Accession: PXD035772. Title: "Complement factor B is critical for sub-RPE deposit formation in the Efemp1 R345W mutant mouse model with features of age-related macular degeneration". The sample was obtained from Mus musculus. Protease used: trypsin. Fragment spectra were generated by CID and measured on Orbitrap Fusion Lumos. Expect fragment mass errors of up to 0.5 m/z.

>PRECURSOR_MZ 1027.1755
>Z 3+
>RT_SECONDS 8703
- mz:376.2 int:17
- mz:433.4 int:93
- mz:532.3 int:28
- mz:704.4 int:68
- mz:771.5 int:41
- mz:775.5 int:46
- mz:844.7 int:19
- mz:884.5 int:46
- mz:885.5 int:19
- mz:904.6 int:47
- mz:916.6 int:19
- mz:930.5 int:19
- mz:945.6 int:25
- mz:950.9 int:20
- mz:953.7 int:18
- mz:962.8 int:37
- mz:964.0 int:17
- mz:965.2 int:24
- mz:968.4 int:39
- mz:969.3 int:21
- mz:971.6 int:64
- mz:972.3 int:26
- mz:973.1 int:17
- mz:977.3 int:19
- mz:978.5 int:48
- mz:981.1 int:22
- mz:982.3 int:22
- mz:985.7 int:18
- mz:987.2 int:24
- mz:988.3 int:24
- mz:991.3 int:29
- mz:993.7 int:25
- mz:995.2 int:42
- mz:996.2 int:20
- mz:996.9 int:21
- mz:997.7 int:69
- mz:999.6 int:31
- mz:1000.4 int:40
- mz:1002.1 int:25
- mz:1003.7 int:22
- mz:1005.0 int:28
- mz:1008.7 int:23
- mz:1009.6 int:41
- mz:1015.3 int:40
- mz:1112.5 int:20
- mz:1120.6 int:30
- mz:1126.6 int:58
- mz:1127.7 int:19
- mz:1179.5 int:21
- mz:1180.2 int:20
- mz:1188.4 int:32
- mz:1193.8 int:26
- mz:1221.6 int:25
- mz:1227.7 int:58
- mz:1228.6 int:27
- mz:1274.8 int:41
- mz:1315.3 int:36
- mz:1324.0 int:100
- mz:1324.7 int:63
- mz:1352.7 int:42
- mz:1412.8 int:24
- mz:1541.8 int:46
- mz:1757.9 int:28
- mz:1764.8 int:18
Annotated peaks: 376.2 [y1 +K[TMT6plex]]; 433.4 [y2 +G]; 532.3 [y3 +V]; 704.4 [y5 +GD]; 775.5 [y6 +A]; 904.6 [y7 +E]; 1120.6 [y9 +SE]; 1221.6 [y10 +T]; 977.3 [y17++]; 884.5 [b6]; 997.7 [b7 +L]; 1126.6 [b8 +E]; 1227.7 [b9 +T]; 1412.8 [b11 +GQ]; 1541.8 [b12 +E]; 1757.9 [b14 +SE]; 1188.4 [b20++]; 1274.8 [b22++ +GD]; 1324.0 [b23++ +V]; 1352.7 [b24++ +G]; 971.6 [b16-H2O++]; 1015.3 [b17-H2O++]; 1179.5 [b20-H2O++]; 1315.3 [b23-H2O++]; 771.5 [b5 or b12++]; 885.5 [b6 13C]; 1127.7 [b8 13C]; 1228.6 [b9 13C]
Proposed sequence: [TMT6plex]-QPANMILETGQESETTSEEAGDVGK[TMT6plex]
Chance of being right: 99%
Other possibilities: none
Modifications: a TMT 6/10/11-plex tag on the N-terminus and a TMT 6/10/11-plex tag on K25
Bonds covered: 15 of 24
Protein: Transport and Golgi organization protein 1 homolog (Mia3, Q8BI84)
Position in protein: 756-780
Organism: Mus musculus
Order not fixed by the main ion series: Q1-I6, G10-Q11, S13-E14, S17-E18, G21-D22